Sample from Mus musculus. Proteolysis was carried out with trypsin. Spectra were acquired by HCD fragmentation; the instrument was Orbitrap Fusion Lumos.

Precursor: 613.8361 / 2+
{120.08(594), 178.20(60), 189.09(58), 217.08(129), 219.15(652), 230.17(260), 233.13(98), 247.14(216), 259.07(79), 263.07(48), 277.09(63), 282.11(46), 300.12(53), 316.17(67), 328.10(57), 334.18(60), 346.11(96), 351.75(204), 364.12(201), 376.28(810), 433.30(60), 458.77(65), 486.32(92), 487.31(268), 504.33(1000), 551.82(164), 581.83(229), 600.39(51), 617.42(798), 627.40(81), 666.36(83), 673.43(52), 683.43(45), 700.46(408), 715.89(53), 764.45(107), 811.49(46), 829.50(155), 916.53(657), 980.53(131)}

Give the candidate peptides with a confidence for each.
FVSEM[+15.9949]LQK[+229.1629] (secure, 99%)

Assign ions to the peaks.
120.08 → immonium F
189.09 → int SE-CO
217.08 → int SE
219.15 → a(2)
230.17 → tag ion
247.14 → b(2)
259.07 → int EM[+15.9949]-H2O
277.09 → int EM[+15.9949]
316.17 → b(3)-H2O
334.18 → b(3)
346.11 → int SEM[+15.9949]-H2O
364.12 → int SEM[+15.9949]
376.28 → y(1)
486.32 → y(2)-H2O
487.31 → y(2)-NH3
504.33 → y(2)
581.83 → precursor-CH4SO²⁺
600.39 → y(3)-NH3
617.42 → y(3)
700.46 → y(4)-CH4SO
764.45 → y(4)
829.50 → y(5)-CH4SO
916.53 → y(6)-CH4SO
980.53 → y(6)

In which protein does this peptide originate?
Guanine deaminase (Gda, Q9R111), residues 194 to 201; number of other genes with the same peptide: 1.

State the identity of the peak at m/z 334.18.
The peak at m/z 334.18 is b(3): the first 3 residues (FVS), charge 1+.

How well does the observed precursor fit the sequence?
The calculated value is m/z 613.8363, and the resulting error is -0.2 ppm.